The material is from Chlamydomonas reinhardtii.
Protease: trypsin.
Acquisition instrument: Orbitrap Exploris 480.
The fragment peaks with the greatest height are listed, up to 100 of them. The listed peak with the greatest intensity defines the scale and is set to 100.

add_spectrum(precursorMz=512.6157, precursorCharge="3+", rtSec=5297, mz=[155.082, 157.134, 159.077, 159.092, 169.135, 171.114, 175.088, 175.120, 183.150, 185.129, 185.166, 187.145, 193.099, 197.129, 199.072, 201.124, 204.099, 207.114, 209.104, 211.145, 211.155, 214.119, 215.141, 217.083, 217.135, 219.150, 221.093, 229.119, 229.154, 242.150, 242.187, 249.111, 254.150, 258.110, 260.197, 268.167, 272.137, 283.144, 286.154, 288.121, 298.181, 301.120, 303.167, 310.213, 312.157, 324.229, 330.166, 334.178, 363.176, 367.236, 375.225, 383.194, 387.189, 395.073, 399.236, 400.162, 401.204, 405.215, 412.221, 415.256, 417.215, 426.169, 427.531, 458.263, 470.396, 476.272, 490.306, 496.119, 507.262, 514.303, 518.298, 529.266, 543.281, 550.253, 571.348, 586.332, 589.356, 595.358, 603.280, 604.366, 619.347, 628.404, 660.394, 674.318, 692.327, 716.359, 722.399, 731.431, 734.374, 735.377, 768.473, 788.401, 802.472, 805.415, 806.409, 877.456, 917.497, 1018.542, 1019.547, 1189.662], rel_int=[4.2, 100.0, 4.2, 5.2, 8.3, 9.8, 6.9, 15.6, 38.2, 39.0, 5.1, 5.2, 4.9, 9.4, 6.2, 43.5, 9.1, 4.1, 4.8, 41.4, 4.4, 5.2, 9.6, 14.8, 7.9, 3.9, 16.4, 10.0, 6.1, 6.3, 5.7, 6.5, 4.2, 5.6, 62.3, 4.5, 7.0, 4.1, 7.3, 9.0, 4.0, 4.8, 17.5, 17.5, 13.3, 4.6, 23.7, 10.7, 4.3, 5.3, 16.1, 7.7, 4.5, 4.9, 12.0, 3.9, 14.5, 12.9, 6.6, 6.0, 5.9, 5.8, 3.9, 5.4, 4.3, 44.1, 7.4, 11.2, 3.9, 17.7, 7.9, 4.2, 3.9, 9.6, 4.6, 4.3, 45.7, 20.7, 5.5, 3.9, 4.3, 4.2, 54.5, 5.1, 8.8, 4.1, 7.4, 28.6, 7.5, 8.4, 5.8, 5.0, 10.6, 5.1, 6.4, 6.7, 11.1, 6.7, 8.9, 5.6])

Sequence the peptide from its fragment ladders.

Since the precursor at m/z 512.6157 has charge 3+, its neutral mass is 1534.825 Da.

Reading from the C-terminal end, the y series starts at water plus a proton (19.018):
y2 260.197: +241.179 = a gap that could be K + L/I
y3 375.225: +115.028 = D
y4 476.272: +101.047 = T
y5 589.356: +113.084 = L/I
y6 660.394: +71.038 = A
y7 731.431: +71.037 = A
y8 802.472: +71.041 = A
y9 917.497: +115.025 = D
y10 1018.542: +101.045 = T
From the last y ion to the whole peptide (MH+): 517.29 = a gap that this step does not resolve

b series from the N-terminal end, starting value H+ (1.007):
b2 185.129: +184.122 = a gap that could be A + L/I
b4 405.215: +220.086 = a gap that could be G + Y
b5 518.298: +113.083 = L/I
b6 619.347: +101.049 = T
b7 734.374: +115.027 = D
b8 805.415: +71.041 = A

These singly charged ions give only part of the sequence: [184.122][220.086]LTDAAALTD[241.179]. L stands for leucine or isoleucine, which have the same mass.

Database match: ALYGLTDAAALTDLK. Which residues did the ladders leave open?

184.122 = AL (calculated 184.121)
220.086 = YG (calculated 220.085)
241.179 = LK (calculated 241.179)
Its calculated mass is 1534.824 Da, and the precursor gives 1534.825.

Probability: 0.99
Peaks accounted for:
ion	m/z
a2	157.134
y2	260.197
y6	660.394
y5	589.356
y4	476.272
b2	185.129
y7	731.431
LTD internal	330.166
y3	375.225
LTDA internal	401.204
LTD-H2O internal	312.157
b4	405.215
y9	917.497
LYG internal	334.178
y8	802.472
TDA internal	288.121
b5	518.298
b7	734.374
a5	490.306
y10	1018.542
y2-H2O	242.187
DAA internal	258.110
y4-H2O	458.263
AAA internal	214.119
b8	805.415
y5-H2O	571.348
GLTD internal	387.189
b6	619.347
b7-H2O	716.359